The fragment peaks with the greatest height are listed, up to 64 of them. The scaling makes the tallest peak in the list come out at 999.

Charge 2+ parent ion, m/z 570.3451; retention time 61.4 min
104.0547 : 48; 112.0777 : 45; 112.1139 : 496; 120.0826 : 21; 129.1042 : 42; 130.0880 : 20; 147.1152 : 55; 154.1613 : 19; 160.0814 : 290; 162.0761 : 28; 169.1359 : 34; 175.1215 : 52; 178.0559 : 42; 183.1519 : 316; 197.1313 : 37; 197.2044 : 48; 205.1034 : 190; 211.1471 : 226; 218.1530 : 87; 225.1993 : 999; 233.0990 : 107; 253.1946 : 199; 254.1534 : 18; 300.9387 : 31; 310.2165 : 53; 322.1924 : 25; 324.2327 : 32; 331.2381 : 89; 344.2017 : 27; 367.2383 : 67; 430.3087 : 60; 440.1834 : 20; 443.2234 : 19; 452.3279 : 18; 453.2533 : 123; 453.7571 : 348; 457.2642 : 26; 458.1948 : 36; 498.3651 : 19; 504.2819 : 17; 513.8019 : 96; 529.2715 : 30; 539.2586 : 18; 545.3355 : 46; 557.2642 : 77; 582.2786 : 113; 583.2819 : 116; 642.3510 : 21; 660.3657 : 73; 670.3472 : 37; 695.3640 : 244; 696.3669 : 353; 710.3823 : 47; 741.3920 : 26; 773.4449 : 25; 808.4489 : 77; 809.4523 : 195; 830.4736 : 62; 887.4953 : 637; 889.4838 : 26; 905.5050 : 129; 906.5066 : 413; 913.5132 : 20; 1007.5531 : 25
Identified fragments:
147.1152 y1 +K
218.1530 y2 +A
331.2381 y3 +I
430.3087 y4 +V
545.3355 y5 +D
660.3657 y6 +D
773.4449 y7 +I
830.4736 y8 +G
887.4953 y9 +G
253.1946 b2 +(+26)-LL
310.2165 b3 +G
367.2383 b4 +G
710.3823 b7 +IDD
809.4523 b8 +V
129.1042 y1-H2O
130.0880 y1-NH3
642.3510 y6-H2O
112.1139 a1
225.1993 a2
443.2234 internal-IDDV
Putative peptide: (+26)-LLGGIDDVIAK
Probability: 85%
Close rivals: none in contention
Mods: an acetaldehyde adduct on the N-terminus | Calculated monoisotopic mass: 1138.6598 Da | Explained intensity: 45% | Backbone bonds with an ion: 9 of 10 | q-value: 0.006 | Protein: ATP synthase subunit beta (atpD, A0A2X0QPK8) | Residues: 458-468 | Organism: Brochothrix thermosphacta | Measured neutral mass: 1138.676 Da

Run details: Recorded for this sample: material: bacterial cells; medium: meat simulation medium; time: exponential growth phase. Enzyme: trypsin. The peptide ions were fragmented by HCD; the mass spectrometer was Q Exactive HF-X.